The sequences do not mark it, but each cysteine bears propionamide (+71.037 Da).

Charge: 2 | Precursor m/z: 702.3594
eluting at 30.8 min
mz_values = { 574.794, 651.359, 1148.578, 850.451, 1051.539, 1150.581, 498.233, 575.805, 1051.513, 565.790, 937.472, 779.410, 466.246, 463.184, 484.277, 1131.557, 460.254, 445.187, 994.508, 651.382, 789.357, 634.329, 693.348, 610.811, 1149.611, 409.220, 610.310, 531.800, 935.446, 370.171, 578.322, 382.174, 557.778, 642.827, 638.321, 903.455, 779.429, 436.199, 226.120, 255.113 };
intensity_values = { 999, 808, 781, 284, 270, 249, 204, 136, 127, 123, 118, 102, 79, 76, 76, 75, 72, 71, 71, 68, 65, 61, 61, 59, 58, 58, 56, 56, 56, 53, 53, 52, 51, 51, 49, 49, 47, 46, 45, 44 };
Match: (ac)-AAAPGGSAQPAGPGPR
Reliability: 0.99
Next best: n/a
Monoisotopic mass: 1402.6953 Da
Matched intensity: 73%
Bond coverage: 8 of 15
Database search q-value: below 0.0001
Protein: CUGBP Elav-like family member 6 (CELF6, Q96J87)
Neutral mass: 1402.704 Da
Order not shown by the fragments: A1-A2, P10-R16
Assigned peaks: 226.12 -> int. QP; 370.17 -> int. PGGSA; 409.22 -> y4-NH3; 466.25 -> y5-NH3; 498.23 -> int. PGGSAQ; 565.79 -> y13-H2O 2+; 574.79 -> y13 2+; 610.31 -> y14 2+; 610.81 -> y14 2+ iso1; 634.33 -> y7-NH3; 651.36 -> y7; 693.35 -> precursor-H2O 2+; 779.41 -> y8; 850.45 -> y9; 937.47 -> y10; 994.51 -> y11; 1051.54 -> y12; 1131.56 -> y13-NH3; 1148.58 -> y13

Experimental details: Material from Homo sapiens was analysed. Conditions of this sample: material: cerebral cortex; clinical group: chronic traumatic encephalopathy; extract: sarkosyl-insoluble fraction. The enzyme used for digestion was trypsin. Spectrometer: timsTOF Pro.